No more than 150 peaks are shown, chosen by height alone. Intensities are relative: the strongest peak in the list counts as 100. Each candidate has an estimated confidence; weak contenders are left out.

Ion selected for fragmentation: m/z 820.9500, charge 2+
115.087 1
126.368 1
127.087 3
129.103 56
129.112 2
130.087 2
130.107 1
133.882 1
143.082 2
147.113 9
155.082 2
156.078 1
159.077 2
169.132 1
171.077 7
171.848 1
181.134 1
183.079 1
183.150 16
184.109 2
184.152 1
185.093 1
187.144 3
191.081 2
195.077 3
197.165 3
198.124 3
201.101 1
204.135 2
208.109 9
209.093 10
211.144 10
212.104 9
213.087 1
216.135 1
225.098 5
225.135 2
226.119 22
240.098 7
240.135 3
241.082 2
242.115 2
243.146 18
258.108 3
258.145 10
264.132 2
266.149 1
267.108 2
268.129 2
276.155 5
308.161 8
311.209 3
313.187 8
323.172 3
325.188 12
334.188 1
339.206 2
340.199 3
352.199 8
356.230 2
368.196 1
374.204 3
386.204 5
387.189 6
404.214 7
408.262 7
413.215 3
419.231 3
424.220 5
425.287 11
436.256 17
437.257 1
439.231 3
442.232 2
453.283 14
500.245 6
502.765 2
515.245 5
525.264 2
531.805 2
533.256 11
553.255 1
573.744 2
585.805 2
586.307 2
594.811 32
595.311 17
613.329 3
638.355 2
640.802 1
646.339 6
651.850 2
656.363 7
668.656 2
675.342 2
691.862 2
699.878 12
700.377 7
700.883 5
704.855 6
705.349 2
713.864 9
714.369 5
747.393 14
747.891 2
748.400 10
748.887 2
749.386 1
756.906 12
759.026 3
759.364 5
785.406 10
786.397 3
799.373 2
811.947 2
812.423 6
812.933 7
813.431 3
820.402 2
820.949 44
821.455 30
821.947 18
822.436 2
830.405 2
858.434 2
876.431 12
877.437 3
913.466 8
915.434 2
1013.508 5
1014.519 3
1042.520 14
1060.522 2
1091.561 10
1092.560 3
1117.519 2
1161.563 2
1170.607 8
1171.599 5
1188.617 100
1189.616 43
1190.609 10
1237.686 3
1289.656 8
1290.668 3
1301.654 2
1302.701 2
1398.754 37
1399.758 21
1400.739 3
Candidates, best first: {"KNPLPSKETIEQEK": "high, 99%"}
Monoisotopic mass: 1639.8781 Da; Backbone bonds with an ion: 13 of 13; Protein match: Thymosin beta-4 (TMSB4X, P62328); Protein positions: 26-39; Precursor neutral mass: 1639.885 Da
Assigned peaks: 129.10 = y1-H2O, 130.09 = y1-NH3, 130.11 = y1-H2O isotope, 147.11 = y1, 183.15 = int. PL-CO, 184.11 = int. NP-CO, 184.15 = int. PL-CO isotope, 185.09 = int. PS, 198.12 = int. SK-H2O, 211.14 = int. PL, 212.10 = int. NP, 216.14 = int. SK, 225.14 = b2-H2O, 226.12 = b2-NH3, 240.10 = int. EQ-H2O, 243.15 = b2, 258.11 = int. EQ, 258.15 = y2-H2O, 276.16 = y2, 313.19 = int. PSK, 323.17 = b3-NH3, 325.19 = int. NPL, 340.20 = b3, 386.20 = y3-H2O, 387.19 = y3-NH3, 404.21 = y3, 425.29 = a4, 436.26 = b4-NH3, 437.26 = b4-NH3 isotope, 442.23 = int. PSKE, 453.28 = b4, 502.77 = y8²⁺, 515.25 = y4-H2O, 533.26 = y4, 585.81 = y10-H2O²⁺, 586.31 = y10-H2O²⁺ isotope, 594.81 = y10²⁺, 595.31 = y10²⁺ isotope, 646.34 = y5, 656.36 = int. PSKETI, 699.88 = y12²⁺, 700.38 = y12²⁺ isotope, 700.88 = y12²⁺ 2nd isotope, 747.39 = y6, 748.40 = y6 isotope, 756.91 = y13²⁺, 811.95 = p-H2O²⁺, 812.42 = p-NH3²⁺, 820.95 = p²⁺, 821.46 = p²⁺ isotope, 858.43 = y7-H2O, 876.43 = y7, 877.44 = y7 isotope, 1091.56 = y9, 1092.56 = y9 isotope, 1170.61 = y10-H2O, 1188.62 = y10, 1189.62 = y10 isotope, 1190.61 = y10 2nd isotope, 1237.69 = b11, 1398.75 = y12, 1399.76 = y12 isotope

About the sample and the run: The sample was prepared from Homo sapiens. Spectra were acquired by HCD fragmentation.